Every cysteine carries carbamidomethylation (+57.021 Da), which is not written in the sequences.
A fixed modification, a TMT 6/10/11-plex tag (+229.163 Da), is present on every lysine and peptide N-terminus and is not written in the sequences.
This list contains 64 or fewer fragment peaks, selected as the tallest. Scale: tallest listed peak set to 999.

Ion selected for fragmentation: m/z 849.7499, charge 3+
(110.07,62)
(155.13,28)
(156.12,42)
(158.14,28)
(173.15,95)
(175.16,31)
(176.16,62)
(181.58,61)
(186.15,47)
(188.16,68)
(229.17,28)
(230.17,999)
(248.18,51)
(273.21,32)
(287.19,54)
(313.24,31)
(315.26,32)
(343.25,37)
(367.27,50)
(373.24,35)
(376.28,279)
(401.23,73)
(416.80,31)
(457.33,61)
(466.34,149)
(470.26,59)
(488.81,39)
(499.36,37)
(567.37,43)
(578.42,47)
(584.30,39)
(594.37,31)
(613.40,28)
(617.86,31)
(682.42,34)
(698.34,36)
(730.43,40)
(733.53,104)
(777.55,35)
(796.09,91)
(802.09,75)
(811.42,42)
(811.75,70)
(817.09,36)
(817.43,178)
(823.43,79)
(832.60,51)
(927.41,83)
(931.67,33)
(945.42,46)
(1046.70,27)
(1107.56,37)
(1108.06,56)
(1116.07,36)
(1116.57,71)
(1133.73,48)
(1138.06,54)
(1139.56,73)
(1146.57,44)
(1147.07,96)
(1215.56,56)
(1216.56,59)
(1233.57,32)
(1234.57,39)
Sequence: IRNS[Phospho]CEEDEENEKK
Estimated probability: 99%
Modifications: phosphorylation on S4
Precursor error: -0.5 ppm
Bonds covered: 7 of 13
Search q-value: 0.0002
Protein's organism: Plasmodium falciparum
Marked peaks:
mz,ion
230.17,intact tag
376.28,y(1)
733.53,y(2)
1216.56,b(8)-H3PO4 13C
1215.56,b(8)-H3PO4
367.27,y(2)++
488.81,y(4)++
343.25,b(1)
499.36,b(2)
817.09,p-H3PO4+++
682.42,b(4)-H3PO4
315.26,a(1)
617.86,y(6)++
613.40,b(3)

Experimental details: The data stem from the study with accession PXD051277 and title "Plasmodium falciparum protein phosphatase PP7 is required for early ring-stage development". Taxonomy: Plasmodium falciparum 3D7. Sample conditions: strain: 3D7 DiCre PP7-HA:loxP; material: schizonts (saponin-lysed parasite pellet); medium: RPMI 1640 with Albumax II in human erythrocytes; extract: SMOAC phosphopeptide enrichment, basic reversed-phase fractionation; tmt channels: vehicle (DMSO) vs rapamycin-induced PP7 disruption, 5 each; fraction: fraction 4. For digestion, trypsin was used. Recorded with HCD fragmentation (instrument: Orbitrap Eclipse).